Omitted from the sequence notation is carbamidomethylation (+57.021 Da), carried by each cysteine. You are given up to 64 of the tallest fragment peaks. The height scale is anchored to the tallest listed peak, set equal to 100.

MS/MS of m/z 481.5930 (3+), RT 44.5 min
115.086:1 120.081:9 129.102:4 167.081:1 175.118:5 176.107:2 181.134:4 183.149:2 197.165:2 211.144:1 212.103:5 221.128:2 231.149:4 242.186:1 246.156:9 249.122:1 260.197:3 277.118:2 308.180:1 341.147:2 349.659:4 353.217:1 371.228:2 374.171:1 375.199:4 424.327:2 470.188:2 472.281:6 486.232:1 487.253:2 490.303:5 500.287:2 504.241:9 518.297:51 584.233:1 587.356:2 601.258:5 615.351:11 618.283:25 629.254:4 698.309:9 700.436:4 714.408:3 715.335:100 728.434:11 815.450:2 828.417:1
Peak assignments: 175.118: y1, 246.156: y2, 375.199: y3, 504.241: y4, 618.283: y5, 715.335: y6, 828.417: y7, 242.186: b2, 371.228: b3, 518.297: b4, 615.351: b5, 308.180: b5++, 728.434: b6, 486.232: y4-H2O, 601.258: y5-NH3, 698.309: y6-NH3, 349.659: y6-NH3++, 353.217: b3-H2O, 500.287: b4-H2O, 490.303: a4, 587.356: a5, 700.436: a6, 183.149: int PL-CO, 211.144: int PL, 212.103: int PN, 249.122: int EF-CO, 277.118: int EF, 341.147: int PNE, 374.171: int EFP, 470.188: int PNEE, 487.253: int IEFP, 120.081: Imm-F
Best candidate: KIEFPLPNEEAR
Confidence in the match: high
Close rivals: none
Modified residues: none; Molecular formula: C65H103N17O20; Mass error: +0.4 ppm; Matched intensity: 88%; Bond coverage: 10 of 11; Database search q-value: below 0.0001; From protein: 26S proteasome regulatory subunit 6A (SMACR_07333, A0A8S8ZH55); Organism: Sordaria macrospora; Residues whose order the peaks leave open: K1-I2

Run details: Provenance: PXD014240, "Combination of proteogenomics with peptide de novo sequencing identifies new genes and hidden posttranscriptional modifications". Origin (species): Sordaria macrospora. The sample: strain: R19027 (wild type); genotype: wild type; genome: PRJNA391581; material: mycelium; time: 7 days; medium: BMM liquid medium; method: trypsin digestion, pH 8. Digestion of the proteins employed trypsin.